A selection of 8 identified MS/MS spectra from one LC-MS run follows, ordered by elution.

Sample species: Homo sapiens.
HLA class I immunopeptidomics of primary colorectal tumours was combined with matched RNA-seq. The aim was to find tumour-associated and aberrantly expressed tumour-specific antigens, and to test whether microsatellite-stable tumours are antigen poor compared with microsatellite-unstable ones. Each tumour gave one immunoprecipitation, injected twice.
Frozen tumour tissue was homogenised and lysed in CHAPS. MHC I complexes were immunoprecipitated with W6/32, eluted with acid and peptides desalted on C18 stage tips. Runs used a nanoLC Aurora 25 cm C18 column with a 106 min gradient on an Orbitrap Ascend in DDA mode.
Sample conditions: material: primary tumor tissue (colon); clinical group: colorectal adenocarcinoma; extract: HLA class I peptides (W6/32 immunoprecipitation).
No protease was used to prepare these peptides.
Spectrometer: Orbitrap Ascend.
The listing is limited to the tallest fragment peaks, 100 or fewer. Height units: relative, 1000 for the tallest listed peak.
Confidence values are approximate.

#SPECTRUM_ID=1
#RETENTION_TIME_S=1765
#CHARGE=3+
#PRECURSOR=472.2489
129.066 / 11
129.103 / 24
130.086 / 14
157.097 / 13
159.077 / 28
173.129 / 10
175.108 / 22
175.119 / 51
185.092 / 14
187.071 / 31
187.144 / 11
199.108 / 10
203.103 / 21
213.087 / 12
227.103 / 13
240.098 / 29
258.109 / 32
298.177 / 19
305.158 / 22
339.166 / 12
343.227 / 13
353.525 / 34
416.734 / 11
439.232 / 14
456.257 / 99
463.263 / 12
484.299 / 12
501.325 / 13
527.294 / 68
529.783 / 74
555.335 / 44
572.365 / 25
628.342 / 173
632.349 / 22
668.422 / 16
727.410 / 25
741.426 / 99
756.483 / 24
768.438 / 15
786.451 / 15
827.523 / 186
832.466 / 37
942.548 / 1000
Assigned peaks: 175.119: y1 +R, 632.349: y5, 832.466: y7 +SI, 416.734: y7^2, 529.783: y9^2 +PE, 353.525: y9^3, 258.109: b2 +EQ, 240.098: b2-H2O, 339.166: b3-H2O
Candidate: EQVPESISNQKR
Assignment confidence: strong

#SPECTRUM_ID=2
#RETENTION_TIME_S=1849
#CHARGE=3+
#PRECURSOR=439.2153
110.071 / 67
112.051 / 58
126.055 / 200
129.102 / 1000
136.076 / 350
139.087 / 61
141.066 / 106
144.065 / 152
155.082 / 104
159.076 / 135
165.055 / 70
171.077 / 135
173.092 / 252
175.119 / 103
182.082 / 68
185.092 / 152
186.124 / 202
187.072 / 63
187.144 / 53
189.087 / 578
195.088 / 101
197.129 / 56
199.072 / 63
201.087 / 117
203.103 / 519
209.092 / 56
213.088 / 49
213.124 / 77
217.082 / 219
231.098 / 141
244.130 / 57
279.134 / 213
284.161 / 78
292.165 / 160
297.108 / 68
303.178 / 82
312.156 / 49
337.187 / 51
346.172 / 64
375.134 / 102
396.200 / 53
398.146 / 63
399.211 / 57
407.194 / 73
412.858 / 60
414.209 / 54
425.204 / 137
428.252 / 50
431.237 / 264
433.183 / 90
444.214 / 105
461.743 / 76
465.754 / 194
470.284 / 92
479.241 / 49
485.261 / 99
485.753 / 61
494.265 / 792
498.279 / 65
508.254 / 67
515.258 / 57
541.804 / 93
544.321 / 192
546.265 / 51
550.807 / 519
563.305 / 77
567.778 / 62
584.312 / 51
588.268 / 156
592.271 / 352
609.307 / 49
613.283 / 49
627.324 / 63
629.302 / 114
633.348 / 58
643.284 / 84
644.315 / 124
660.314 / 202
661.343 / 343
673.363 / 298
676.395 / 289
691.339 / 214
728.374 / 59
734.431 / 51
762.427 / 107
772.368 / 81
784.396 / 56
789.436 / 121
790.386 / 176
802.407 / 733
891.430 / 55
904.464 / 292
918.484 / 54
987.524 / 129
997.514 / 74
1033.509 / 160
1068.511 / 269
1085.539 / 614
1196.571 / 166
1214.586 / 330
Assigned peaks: 182.082: y1 +Y, 297.108: y2 +D, 425.204: y3 +K, 588.268: y4 +Y, 479.241: y7^2 +RNV, 1085.539: y8 +Q, 1214.586: y9 +E, 231.098: b2 +TE, 515.258: b4 +QR, 629.302: b5 +N, 728.374: b6 +V, 891.430: b7 +Y, 567.778: b9^2 +KD, 407.194: y3-H2O, 1068.511: y8-NH3, 1196.571: y9-H2O, 213.088: b2-H2O, 203.103: a2, 396.200: int. EQR-H2O, 399.211: int. QRN, 414.209: int. EQR, 498.279: int. QRNV, 136.076: immonium Y
Candidate: TEQRNVYKDY
Assignment confidence: very strong

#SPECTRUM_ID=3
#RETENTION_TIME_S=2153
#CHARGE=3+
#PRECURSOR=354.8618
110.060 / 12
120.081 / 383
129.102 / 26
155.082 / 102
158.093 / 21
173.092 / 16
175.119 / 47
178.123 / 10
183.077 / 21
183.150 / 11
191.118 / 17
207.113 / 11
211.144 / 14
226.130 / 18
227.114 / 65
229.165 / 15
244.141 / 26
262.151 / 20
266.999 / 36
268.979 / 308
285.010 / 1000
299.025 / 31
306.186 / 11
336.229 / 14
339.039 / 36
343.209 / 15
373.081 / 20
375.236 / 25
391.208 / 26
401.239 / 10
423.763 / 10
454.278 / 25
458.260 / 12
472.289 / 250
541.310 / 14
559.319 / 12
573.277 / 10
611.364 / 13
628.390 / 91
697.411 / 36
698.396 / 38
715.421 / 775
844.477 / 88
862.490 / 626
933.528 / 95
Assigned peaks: 175.119: y1 +R, 262.151: y2 +S, 375.236: y3 +L, 472.289: y4 +P, 628.390: y5 +R, 715.421: y6 +S, 862.490: y7 +F, 933.528: y8 +A, 158.093: y1-NH3, 244.141: y2-H2O, 454.278: y4-H2O, 611.364: y5-NH3, 306.186: y5-NH3^2, 697.411: y6-H2O, 698.396: y6-NH3, 844.477: y7-H2O, 458.260: y8-H2O^2, 183.077: b2-H2O, 573.277: b5-H2O, 173.092: a2, 183.150: int. PL-CO, 211.144: int. PL, 391.208: int. FSR, 120.081: immonium F
Candidate: EAFSRPLSR
Assignment confidence: very strong

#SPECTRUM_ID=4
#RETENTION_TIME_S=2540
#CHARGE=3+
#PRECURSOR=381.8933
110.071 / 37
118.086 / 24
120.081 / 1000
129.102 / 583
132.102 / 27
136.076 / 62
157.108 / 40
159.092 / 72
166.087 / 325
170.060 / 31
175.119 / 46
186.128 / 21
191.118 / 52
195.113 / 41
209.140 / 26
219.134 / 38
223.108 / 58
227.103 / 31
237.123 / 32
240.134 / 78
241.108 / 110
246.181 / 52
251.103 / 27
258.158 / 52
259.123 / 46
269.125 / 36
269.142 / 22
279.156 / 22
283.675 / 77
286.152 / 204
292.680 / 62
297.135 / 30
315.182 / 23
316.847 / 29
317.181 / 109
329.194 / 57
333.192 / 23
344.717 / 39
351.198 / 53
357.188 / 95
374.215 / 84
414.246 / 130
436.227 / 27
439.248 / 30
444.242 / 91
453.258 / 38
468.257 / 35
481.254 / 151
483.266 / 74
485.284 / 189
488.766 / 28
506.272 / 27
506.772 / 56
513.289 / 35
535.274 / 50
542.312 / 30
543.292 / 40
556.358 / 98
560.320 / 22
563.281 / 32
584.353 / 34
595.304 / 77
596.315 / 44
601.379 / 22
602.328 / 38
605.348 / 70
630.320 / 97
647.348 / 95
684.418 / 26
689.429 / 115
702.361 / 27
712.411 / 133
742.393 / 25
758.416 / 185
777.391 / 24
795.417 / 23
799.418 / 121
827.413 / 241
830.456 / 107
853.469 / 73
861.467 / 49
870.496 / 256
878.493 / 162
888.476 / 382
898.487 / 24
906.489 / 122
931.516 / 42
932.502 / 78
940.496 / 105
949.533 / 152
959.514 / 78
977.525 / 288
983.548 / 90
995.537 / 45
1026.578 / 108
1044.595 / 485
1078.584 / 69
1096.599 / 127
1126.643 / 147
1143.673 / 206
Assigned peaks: 118.086: y1 +V, 246.181: y2 +K, 560.320: y4 +QW, 286.152: b2 +RE, 357.188: b3 +A, 485.284: b4 +K, 584.353: b5 +V, 292.680: b5^2, 712.411: b6 +Q, 898.487: b7 +W, 1026.578: b8 +K, 542.312: y4-H2O, 543.292: y4-NH3, 269.125: b2-NH3, 468.257: b4-NH3, 283.675: b5-H2O^2, 258.158: a2, 329.194: a3, 556.358: a5, 684.418: a6, 870.496: a7, 159.092: immonium W
Candidate: REAKVQWKV
Assignment confidence: strong

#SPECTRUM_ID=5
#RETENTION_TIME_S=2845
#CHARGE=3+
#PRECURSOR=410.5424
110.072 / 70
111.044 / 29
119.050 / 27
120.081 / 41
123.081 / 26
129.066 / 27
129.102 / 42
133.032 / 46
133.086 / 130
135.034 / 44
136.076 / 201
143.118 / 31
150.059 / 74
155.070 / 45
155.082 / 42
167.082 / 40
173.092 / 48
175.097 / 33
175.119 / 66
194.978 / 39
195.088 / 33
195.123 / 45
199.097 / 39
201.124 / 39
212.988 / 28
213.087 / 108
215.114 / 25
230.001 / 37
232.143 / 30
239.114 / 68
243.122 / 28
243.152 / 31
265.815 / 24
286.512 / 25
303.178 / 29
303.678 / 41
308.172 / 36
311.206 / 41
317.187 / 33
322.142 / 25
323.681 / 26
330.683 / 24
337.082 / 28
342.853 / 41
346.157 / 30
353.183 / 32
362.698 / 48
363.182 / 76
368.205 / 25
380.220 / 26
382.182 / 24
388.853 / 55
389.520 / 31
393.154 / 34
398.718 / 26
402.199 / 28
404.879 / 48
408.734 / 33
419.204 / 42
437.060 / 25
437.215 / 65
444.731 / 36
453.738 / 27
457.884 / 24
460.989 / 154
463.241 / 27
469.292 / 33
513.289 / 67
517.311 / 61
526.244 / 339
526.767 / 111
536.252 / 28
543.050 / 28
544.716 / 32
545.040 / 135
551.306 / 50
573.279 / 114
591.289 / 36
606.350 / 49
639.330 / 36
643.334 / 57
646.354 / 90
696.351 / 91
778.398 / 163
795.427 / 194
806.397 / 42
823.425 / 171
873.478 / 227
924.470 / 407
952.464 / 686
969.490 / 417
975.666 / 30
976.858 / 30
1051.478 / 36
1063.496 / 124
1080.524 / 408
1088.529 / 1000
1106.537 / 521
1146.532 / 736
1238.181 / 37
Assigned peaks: 175.119: y1 +R, 232.143: y2 +G, 363.182: y3 +M, 526.244: y4 +Y, 639.330: y5 +I, 696.351: y6 +G, 239.114: b2 +HT, 437.215: b4 +PT, 591.289: b6 +PG, 215.114: y2-NH3, 346.157: y3-NH3, 419.204: b4-H2O, 573.279: b6-H2O, 308.172: a3, 110.072: immonium H, 136.076: immonium Y
Candidate: HTPTPGIYMGR
Assignment confidence: strong

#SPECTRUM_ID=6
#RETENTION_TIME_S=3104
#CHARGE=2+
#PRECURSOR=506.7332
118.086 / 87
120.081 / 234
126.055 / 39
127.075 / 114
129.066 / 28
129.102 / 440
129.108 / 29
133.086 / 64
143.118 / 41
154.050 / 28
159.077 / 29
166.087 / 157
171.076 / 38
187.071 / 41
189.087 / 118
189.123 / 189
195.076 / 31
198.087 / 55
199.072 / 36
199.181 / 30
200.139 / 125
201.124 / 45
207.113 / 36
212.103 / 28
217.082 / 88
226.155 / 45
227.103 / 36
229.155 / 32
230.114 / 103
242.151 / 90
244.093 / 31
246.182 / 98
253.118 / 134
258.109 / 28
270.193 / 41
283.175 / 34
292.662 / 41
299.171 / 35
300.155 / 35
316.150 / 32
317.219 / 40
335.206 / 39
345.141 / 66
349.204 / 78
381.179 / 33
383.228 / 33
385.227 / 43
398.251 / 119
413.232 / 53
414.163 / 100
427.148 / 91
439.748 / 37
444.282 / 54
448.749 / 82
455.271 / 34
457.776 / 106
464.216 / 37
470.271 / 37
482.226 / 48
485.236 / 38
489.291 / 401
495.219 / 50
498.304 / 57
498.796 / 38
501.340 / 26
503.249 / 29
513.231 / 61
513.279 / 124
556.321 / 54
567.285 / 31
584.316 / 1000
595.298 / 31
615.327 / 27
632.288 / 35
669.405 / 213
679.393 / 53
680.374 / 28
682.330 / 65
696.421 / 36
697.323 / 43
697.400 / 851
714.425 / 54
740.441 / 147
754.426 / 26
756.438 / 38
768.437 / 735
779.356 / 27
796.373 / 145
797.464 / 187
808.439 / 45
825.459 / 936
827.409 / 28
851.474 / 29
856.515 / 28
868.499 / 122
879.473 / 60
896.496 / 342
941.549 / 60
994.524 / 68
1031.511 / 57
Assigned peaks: 166.087: y1 +F, 253.118: y2 +S, 381.179: y3 +Q, 482.226: y4 +T, 217.082: b2 +SE, 345.141: b3 +Q, 632.288: b6 +SVT, 464.216: y4-H2O, 779.356: y7-NH3, 199.072: b2-H2O, 414.163: b4-H2O, 513.231: b5-H2O, 189.087: a2, 120.081: immonium F
Candidate: SEQSVTQSF
Assignment confidence: strong
Further peaks fit a co-eluting peptide: RLQDAIAKV (2+, m/z 507.31): 118.086: y1, 246.182: y2, 270.193: b2, 317.219: y3, 398.251: b3, 501.340: y5, 513.279: b4, 584.316: b5, 697.400: b6, 768.437: b7

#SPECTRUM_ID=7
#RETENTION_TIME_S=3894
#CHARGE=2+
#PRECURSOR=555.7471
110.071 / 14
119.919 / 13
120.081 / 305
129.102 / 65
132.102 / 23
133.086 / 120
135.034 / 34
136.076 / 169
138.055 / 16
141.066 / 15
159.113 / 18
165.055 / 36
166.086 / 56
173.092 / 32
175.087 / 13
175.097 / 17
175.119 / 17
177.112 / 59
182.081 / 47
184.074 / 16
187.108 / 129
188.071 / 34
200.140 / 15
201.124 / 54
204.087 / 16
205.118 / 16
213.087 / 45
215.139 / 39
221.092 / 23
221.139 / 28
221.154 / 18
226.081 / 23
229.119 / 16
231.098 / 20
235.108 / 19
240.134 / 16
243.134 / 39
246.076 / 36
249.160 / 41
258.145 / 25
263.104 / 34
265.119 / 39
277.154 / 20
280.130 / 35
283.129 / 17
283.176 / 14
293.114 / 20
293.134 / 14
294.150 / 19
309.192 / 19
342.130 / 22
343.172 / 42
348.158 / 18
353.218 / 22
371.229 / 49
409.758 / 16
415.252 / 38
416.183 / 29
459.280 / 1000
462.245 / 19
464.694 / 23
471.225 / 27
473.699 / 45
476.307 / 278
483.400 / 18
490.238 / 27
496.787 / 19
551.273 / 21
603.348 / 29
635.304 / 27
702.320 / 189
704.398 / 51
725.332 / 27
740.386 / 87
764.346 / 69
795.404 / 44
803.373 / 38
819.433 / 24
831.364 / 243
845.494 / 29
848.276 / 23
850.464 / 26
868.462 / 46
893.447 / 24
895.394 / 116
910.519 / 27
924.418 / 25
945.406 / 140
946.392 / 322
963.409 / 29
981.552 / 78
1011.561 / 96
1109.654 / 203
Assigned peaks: 166.086: y1 +F, 280.130: y2 +N, 924.418: y7, 343.172: b3 +GER, 490.238: b4 +F, 294.150: b5^2 +P, 702.320: b6 +D, 831.364: b7 +E, 416.183: b7^2, 945.406: b8 +N, 263.104: y2-NH3, 464.694: b8-NH3^2, 462.245: a4, 803.373: a7, 342.130: int. PDE, 120.081: immonium F
Candidate: GERFPDENF
Assignment confidence: very strong

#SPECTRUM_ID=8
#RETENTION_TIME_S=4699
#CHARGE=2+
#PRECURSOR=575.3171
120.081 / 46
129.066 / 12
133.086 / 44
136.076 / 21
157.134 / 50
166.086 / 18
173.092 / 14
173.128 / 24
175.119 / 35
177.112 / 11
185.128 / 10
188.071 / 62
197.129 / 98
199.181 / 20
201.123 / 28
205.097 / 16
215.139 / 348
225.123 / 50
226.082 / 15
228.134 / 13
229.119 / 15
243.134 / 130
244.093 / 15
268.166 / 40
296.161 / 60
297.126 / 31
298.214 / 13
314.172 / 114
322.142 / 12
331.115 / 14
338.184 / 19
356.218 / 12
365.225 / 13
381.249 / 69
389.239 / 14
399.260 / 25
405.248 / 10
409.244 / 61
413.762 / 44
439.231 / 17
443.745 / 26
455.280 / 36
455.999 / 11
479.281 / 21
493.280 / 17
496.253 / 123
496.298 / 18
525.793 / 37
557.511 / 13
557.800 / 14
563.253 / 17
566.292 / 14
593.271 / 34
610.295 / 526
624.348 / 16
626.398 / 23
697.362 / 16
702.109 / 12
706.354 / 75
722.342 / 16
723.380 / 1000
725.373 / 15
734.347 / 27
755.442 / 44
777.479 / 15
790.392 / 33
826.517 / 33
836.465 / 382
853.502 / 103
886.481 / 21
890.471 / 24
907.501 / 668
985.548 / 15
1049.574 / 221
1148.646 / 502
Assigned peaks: 175.119: y1 +R, 338.184: y2 +Y, 439.231: y3 +T, 496.253: y4 +G, 610.295: y5 +N, 723.380: y6 +L, 836.465: y7 +I, 907.501: y8 +A, 243.134: b2 +EL, 314.172: b3 +A, 593.271: y5-NH3, 706.354: y6-NH3, 890.471: y8-NH3, 225.123: b2-H2O, 296.161: b3-H2O, 409.244: b4-H2O, 215.139: a2, 157.134: int. LA-CO, 185.128: int. LA, 228.134: int. LN, 298.214: int. LAI, 322.142: int. GTY, 136.076: immonium Y
Candidate: ELAILNGTYR
Assignment confidence: very strong